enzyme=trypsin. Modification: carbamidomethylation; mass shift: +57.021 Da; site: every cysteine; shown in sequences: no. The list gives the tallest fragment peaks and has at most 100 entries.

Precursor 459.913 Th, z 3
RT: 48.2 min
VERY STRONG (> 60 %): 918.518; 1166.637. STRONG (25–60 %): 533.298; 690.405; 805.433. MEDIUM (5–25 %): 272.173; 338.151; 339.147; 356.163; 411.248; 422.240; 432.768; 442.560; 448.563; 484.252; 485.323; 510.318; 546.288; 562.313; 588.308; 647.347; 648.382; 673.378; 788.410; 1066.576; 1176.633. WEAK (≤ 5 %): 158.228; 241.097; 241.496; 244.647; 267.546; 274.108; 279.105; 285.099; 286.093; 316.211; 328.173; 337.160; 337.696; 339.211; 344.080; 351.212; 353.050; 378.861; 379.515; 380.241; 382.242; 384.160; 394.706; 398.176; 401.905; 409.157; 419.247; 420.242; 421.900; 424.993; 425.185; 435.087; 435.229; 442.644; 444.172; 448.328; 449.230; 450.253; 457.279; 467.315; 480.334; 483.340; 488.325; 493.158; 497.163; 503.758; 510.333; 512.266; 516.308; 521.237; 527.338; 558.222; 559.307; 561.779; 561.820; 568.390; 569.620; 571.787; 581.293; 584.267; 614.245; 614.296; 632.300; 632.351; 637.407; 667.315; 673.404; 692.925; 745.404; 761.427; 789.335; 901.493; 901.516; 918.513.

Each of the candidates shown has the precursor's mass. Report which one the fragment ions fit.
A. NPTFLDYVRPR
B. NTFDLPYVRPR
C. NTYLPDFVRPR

A - NPTFLDYVRPR. b and y ions matched in the spectrum: 8 for A, 4 for B and 3 for C.

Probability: 0.99
Labelled peaks: {"272.173": "y2", "527.338": "y4", "690.405": "y5", "805.433": "y6", "918.513": "y7", "533.298": "y8^2", "1166.637": "y9", "632.351": "y10^2", "421.900": "y10^3", "411.248": "y3-17", "510.318": "y4-17", "673.378": "y5-17", "788.410": "y6-17", "394.706": "y6-17^2", "901.493": "y7-17"}